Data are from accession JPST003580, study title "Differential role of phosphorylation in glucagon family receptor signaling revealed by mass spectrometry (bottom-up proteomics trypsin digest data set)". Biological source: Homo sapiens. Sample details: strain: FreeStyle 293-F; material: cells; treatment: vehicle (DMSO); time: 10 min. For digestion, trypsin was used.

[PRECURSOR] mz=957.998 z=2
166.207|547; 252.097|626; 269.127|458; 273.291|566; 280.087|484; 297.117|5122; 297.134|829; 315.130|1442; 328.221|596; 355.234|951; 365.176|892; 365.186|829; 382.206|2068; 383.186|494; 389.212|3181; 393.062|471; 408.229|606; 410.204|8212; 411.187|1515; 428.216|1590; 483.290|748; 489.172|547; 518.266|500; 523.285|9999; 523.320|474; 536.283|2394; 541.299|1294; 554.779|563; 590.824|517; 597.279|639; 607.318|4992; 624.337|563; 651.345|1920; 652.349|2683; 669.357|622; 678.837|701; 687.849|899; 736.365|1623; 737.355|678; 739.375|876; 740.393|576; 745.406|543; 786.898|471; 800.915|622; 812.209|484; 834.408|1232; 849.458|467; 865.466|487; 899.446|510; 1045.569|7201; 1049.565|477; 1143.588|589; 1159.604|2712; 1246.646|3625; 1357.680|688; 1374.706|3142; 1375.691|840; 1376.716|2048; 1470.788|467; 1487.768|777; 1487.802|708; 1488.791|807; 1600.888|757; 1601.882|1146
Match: E[Carbamidomethyl]QLLQSNPVLEAFGNAK - unlikely; or [Carbamidomethyl]-EQLLQSNPVLEAFGNAK - unlikely
The peaks do not settle the modification site.
Precursor neutral mass: 1913.981 Da
Fragment annotation under the best match: {"297.117": "b2-H2O", "315.130": "b2", "355.234": "QLL internal", "389.212": "y4", "410.204": "b3-H2O", "411.187": "b3-NH3", "428.216": "b3", "483.290": "QLLQ internal", "523.285": "y10²⁺", "536.283": "y5", "541.299": "b4", "607.318": "y6", "651.345": "b5-H2O", "669.357": "b5", "678.837": "y13-H2O²⁺", "687.849": "y13²⁺", "736.365": "y7", "739.375": "b6-NH3", "849.458": "y8", "1045.569": "y10", "1159.604": "y11", "1246.646": "y12", "1357.680": "y13-NH3", "1374.706": "y13", "1470.788": "y14-NH3", "1487.802": "y14", "1600.888": "y15", "1601.882": "y15 isotope"}